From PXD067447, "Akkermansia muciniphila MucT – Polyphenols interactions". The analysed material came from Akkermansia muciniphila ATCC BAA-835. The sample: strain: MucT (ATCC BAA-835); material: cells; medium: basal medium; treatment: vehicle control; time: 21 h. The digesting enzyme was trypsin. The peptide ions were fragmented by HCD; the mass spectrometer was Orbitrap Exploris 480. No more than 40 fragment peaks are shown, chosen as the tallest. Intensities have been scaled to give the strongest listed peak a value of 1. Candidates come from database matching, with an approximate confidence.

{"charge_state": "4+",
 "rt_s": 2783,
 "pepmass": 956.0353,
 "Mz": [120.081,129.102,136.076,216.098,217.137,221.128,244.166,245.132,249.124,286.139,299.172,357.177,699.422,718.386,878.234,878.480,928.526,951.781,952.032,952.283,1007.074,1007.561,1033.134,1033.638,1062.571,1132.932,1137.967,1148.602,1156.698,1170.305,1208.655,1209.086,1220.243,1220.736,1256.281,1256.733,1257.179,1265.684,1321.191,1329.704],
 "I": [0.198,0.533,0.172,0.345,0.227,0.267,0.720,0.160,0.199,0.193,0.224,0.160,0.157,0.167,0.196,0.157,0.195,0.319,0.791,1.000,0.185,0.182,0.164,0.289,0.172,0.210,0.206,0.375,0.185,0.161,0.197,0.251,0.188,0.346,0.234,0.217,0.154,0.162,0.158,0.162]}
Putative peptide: QAVLMQKVYLLMQQNRVNELEQPLKEGVALLPK
Reliability: 0.60
Other contenders: none of these (0.40)
Peak annotations: 129.102: y_1-H2O | 136.076: imm. Y | 244.166: y_2 | 299.172: b_3 | 951.781: precursor-NH3++++ | 952.032: precursor-NH3++++ M+1 | 952.283: precursor-NH3++++ M+2
Probable second peptide in the scan: VDAAAGAFVPFKLVLPLKTPIPVNFNK (3+), giving 286.139: b_3 | 357.177: b_4 | 718.386: y_6 | 928.526: y_8